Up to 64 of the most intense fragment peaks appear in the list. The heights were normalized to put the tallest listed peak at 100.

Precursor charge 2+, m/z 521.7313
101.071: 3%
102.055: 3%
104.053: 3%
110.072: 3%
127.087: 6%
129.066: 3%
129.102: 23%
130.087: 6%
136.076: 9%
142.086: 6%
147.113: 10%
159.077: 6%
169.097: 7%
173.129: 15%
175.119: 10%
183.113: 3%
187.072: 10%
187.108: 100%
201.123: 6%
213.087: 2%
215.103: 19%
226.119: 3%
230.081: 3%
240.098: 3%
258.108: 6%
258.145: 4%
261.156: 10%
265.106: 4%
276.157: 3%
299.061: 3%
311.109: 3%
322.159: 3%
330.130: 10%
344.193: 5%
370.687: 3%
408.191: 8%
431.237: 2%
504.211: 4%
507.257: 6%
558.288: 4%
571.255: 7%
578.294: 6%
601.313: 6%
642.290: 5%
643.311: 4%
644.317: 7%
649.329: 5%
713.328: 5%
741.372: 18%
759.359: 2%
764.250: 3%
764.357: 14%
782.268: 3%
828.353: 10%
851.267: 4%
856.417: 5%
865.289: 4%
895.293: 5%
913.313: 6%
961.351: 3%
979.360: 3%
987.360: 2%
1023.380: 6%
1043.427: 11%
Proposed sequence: DVDAAYM[Oxidation]NK
Confidence: 0.99
Alternatives: -
Precursor mass error: +4.2 ppm
Matched intensity: 59%
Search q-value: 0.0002
What each peak is: y1 147.113, y2 261.156, y3 408.191, y4 571.255, y5 642.290, y6 713.328, y7 828.353, b2 215.103, b3 330.130, y1-H2O 129.102, y1-NH3 130.087, y3-CH4SO 344.193, y4-CH4SO 507.257, y5-CH4SO 578.294, y6-CH4SO 649.329, y7-CH4SO 764.357, a2 187.108, internal-DA-CO 159.077, internal-DA 187.072, internal-DAA 258.108, internal-YM[Oxidation] 311.109, imm(M) 104.053, imm(Y) 136.076

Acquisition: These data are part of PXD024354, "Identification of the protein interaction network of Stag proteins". Sampled organism(s): Homo sapiens. Experimental condition: strain: HCT116 RAD21-mAID-mClover OsTIR1; material: chromatin-bound protein immunoprecipitate. The proteins underwent trypsin digestion. The data come from Q Exactive. Where isotope peaks gave a fragment's charge, it was converted to its singly charged m/z.